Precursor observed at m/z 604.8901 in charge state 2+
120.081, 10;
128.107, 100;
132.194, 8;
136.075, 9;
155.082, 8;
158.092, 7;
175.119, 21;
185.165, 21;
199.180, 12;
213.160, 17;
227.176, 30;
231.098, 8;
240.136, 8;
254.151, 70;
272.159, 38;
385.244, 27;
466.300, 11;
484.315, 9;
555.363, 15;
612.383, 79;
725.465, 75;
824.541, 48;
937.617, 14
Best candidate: ASILVLGPLVAR, probability 0.99
Modifications: none
Molecular formula: C56H101N15O14
Theoretical neutral mass: 1207.7652 Da
Precursor error: +0.3 ppm
Share of listed intensity explained: 78%
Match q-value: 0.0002
Precursor neutral mass: 1207.766 Da
Residues the ladder does not order: A1-I3, P8-A11
Peak annotations: {"internal GP": 155.08, "y1-NH3": 158.09, "y1": 175.12, "internal LV-CO": 185.17, "internal IL-CO": 199.18, "internal LV": 213.16, "internal IL": 227.18, "b3-H2O": 254.15, "b3": 272.16, "b4": 385.24, "b5-H2O": 466.30, "b5": 484.32, "y5": 555.36, "y6": 612.38, "y7": 725.47, "y8": 824.54, "y9": 937.62}

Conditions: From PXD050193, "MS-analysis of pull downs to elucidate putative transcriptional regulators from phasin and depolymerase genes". Sample organism: Cupriavidus necator H16. Recorded for this sample: strain: Re2058/pCB113 (derived from H16); material: promoter pull-down eluate from crude protein extract; medium: mineral salts medium with canola oil and urea; treatment: promoter DNA pull-down. The proteins underwent trypsin digestion. Instrument: Q Exactive HF. Note that fragments of known charge are reported as if singly charged.